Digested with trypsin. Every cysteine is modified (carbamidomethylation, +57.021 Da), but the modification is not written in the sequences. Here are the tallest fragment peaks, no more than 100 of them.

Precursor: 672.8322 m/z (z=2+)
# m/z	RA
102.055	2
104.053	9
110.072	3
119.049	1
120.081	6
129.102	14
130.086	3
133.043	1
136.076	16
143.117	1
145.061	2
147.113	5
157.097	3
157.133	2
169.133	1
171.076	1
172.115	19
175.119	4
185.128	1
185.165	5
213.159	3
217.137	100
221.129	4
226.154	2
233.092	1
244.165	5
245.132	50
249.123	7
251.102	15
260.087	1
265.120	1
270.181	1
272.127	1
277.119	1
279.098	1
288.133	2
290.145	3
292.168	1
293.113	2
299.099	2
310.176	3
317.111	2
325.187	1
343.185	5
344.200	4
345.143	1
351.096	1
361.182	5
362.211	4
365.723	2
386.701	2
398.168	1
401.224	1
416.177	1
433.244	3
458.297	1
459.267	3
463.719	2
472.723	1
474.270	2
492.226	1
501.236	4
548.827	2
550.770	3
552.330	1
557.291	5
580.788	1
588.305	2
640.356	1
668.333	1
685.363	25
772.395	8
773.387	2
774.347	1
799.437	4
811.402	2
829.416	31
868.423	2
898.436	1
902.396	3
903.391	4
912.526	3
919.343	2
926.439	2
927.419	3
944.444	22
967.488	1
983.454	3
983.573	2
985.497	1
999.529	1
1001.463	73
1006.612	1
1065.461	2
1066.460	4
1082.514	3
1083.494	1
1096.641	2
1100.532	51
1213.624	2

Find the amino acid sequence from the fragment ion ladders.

Neutral mass 1343.650 Da (precursor m/z 672.8322, 2+).

y series (read from the C-terminus; start 19.018, water plus a proton):
y2 290.145: +271.127 = possibly D + R
y3 361.182: +71.037 = A
y4 474.270: +113.088 = L/I
y5 588.305: +114.035 = N
y6 685.363: +97.058 = P
y7 772.395: +87.032 = S
y8 829.416: +57.021 = G
y9 944.444: +115.028 = tentatively D
y10 1001.463: +57.019 = G
y11 1100.532: +99.069 = V
y12 1213.624: +113.092 = L/I
Gap between the last y ion and the whole peptide (MH+): 131.03 = M

b ladder as read from the N-terminus, with a proton (1.007) as the base:
b2 245.132: +244.125 = possibly F + P, or L/I + M
b3 344.200: +99.068 = V
b4 401.224: +57.024 = G

Combined: MLVG(115.028 Da)GSPNLA(271.127 Da). These steps give only the mass of each gap. I and L are not distinguished.

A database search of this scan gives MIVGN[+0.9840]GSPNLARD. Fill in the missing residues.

Gap 115.028 -> N[+0.9840] (115.027)
Gap 271.127 -> RD (271.128)
Its calculated mass is 1343.650 Da, and the precursor gives 1343.650.

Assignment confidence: 0.99
Explained peaks: 104.053 imm M, 129.102 int(VG-CO), 145.061 int(GS), 157.097 int(VG), 157.133 int(LA-CO), 185.128 int(LA), 185.165 int(IV-CO), 213.159 int(IV), 217.137 a2, 245.132 b2, 260.087 int(N[+0.9840]GS), 270.181 int(IVG), 290.145 y2, 317.111 int(GN[+0.9840]GS), 325.187 int(PNL), 343.185 y6^2+, 344.200 b3, 361.182 y3, 386.701 y7^2+, 401.224 b4, 463.719 y9-H2O^2+, 472.723 y9^2+, 474.270 y4, 492.226 y10-H2O^2+, 501.236 y10^2+, 550.770 y11^2+, 588.305 y5, 668.333 y6-NH3, 685.363 y6, 772.395 y7, 811.402 y8-H2O, 829.416 y8, 926.439 y9-H2O, 927.419 y9-NH3, 944.444 y9, 983.454 y10-H2O, 1001.463 y10, 1082.514 y11-H2O, 1100.532 y11, 1213.624 y12